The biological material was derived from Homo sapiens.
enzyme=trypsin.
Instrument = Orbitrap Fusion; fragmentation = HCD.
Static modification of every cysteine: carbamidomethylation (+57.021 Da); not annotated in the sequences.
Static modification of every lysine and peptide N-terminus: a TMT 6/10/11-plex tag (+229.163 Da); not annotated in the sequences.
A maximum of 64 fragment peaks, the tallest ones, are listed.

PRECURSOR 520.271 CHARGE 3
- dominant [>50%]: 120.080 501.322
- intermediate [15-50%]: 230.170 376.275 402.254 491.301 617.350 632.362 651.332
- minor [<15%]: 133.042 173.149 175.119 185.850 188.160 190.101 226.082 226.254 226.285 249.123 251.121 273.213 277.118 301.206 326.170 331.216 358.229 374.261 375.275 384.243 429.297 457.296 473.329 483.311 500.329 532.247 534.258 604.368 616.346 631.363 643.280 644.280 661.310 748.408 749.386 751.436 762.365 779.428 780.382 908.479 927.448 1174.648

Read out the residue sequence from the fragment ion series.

Precursor m/z = 520.271, charge = 3+, neutral mass = 1557.791 Da.

y series, C-terminal end first, starting from the mass of water plus a proton (19.018):
y1 376.275: +357.257 = K(+229.16)
y2 491.301: +115.026 = D
y3 651.332: +160.031 = C(+57.02)
y5 927.448: +276.116 = possibly E + F (order not shown)
MH+ minus the last y ion: 631.35 = a gap, not read here

We read the b series from the N-terminus, starting from a proton (1.007):
b1 301.206: +300.199 = A with the terminal +229.16
b2 402.254: +101.048 = T
b3 501.322: +99.068 = V
b4 632.362: +131.040 = M
b5 779.428: +147.066 = F
b6 908.479: +129.051 = E
Last b ion to MH+ minus water: 632.31 = a gap, not read here

The match is the peptide ATVMFECDK. Its calculated mass is 1557.794 Da.

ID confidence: confident
Annotation:
376.275 → y1
491.301 → y2
651.332 → y3
326.170 → y3 2+
927.448 → y5
301.206 → b1
402.254 → b2
501.322 → b3
632.362 → b4
779.428 → b5
908.479 → b6
762.365 → y4-H2O
384.243 → b2-H2O
483.311 → b3-H2O
273.213 → a1
374.261 → a2
473.329 → a3
604.368 → a4
751.436 → a5
249.123 → int. FE-CO
277.118 → int. FE
120.080 → imm F
133.042 → imm C(cam)
230.170 → whole tag